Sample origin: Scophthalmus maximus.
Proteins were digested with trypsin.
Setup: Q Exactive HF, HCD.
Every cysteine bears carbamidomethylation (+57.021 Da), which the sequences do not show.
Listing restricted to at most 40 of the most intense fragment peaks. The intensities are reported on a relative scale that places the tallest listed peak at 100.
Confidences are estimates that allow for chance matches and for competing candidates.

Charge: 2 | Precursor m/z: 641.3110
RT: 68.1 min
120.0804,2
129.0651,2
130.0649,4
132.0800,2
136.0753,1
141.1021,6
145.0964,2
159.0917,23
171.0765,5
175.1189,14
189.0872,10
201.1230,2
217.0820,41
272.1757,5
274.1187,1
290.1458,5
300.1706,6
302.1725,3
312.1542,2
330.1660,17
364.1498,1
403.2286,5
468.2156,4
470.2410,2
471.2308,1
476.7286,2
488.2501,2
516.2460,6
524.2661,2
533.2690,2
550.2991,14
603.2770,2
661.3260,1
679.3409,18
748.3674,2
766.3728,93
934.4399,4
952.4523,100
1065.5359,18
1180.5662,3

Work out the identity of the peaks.
y1 +R = 175.1189, y2 +D = 290.1458, y3 +L = 403.2286, y4 +F = 550.2991, y5 +E = 679.3409, y6 +S = 766.3728, y7 +W = 952.4523, y7^2+ = 476.7286, y8 +I = 1065.5359, y8^2+ = 533.2690, y9 +D = 1180.5662, b2 +TD = 217.0820, b3 +I = 330.1660, b4 +W = 516.2460, b5 +S = 603.2770, y5-18 = 661.3260, y6-18 = 748.3674, y7-18 = 934.4399, y7-17^2+ = 468.2156, y8-18^2+ = 524.2661, b3-18 = 312.1542, a2 = 189.0872, a3 = 302.1725, a4 = 488.2501, internal IW-28 = 272.1757, internal WS = 274.1187, internal IW = 300.1706, internal SEF = 364.1498, immonium F = 120.0804, immonium W = 159.0917

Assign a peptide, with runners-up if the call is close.
  TDIWSEFLDR, confident, 99%

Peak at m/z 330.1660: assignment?
For m/z 330.1660, the assignment is b3: the first 3 residues (TDI), charge 1+.

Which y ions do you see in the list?
y1, y2, y3, y4, y5, y6, y7, y8 and y9.

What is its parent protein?
long-chain-fatty-acid--CoA ligase (zgc:101540, A0A8D3CS82), residues 445 to 454; number of other genes with the same peptide: 1.

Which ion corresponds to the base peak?
At m/z 952.4523 the ion is y7, which denotes the last 7 residues (WSEFLDR), charge 1+.